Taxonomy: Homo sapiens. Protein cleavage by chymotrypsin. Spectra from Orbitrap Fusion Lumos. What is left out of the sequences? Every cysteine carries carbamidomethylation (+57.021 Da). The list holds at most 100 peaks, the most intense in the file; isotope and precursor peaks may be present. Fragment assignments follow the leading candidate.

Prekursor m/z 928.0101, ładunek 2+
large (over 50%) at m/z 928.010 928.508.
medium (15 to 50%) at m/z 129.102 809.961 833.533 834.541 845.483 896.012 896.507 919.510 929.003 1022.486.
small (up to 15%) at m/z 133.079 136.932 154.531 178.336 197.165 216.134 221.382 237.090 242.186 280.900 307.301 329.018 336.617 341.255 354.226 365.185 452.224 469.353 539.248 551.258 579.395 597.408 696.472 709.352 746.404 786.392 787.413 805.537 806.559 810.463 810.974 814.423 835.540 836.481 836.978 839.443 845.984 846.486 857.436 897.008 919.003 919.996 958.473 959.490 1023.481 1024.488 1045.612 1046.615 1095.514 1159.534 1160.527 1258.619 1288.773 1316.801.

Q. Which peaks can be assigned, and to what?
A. y2 237.090 | y3 365.185 | y4 452.224 | y5 539.248 | y7 709.352 | y10 1022.486 | y11 1159.534 | y12 1258.619 | y15++ 814.423 | b3 341.255 | b4 469.353 | b5 597.408 | b6 696.472 | b7 833.533 | b9 1045.612 | b15++ 809.961 | b16++ 845.483 | y8-CH4SO 746.404 | b5-H2O 579.395 | b16-H2O++ 836.481 | a7 805.537 | parent-CH4SO++ 896.012 | parent-H2O++ 919.003 | parent++ 928.010 | int SK 216.134 | int LK 242.186 | b15++ iso1 810.463 | b7 iso1 834.541 | b7 iso2 835.540 | b16-H2O++ iso1 836.978 | b16++ iso1 845.984 | b16++ iso2 846.486 | parent-CH4SO++ iso1 896.507 | parent-CH4SO++ iso2 897.008 | parent++ iso1 928.508 | parent++ iso2 929.003 | y10 iso1 1023.481 | y10 iso2 1024.488 | b9 iso1 1046.615

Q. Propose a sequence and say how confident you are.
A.
1. KVLKQVHPDTGISSKAM[Oxidation]: high, 99%

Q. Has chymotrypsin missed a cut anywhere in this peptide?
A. The missed-cleavage count is 1, with no cut after L3.

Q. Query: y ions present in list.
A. y2, y3, y4, y5, y7, y10, y11, y12 and y15.